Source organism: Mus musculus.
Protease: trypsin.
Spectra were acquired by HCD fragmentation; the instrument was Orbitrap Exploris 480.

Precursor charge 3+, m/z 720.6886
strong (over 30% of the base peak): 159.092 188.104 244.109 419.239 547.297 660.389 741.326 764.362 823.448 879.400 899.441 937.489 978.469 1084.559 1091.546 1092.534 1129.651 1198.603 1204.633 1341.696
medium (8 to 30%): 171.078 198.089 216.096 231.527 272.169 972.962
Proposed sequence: NTFDNVQHIIVDEAQNFR
Assignment confidence: 0.90
PTMs: none; Calculated monoisotopic mass: 2159.0396 Da; Bond coverage: 8 of 17; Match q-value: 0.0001; Neutral mass: 2159.044 Da; Order taken from the database: N1-T2, D4-Q7, E13-R18
Matched peaks:
ion	m/z
a2	188.104
b2-H2O	198.089
b2	216.096
y6	764.362
y7	879.400
y15 2+	899.441
y8	978.469
y9	1091.546
y10	1204.633
y11	1341.696
Further peaks fit a co-eluting peptide: GWNFNYLQFPR (2+, m/z 721.36): b2 244.109, y2 272.169, y3 419.239, y4 547.297, y6 823.448, y7 937.489, y8 1084.559, y9 1198.603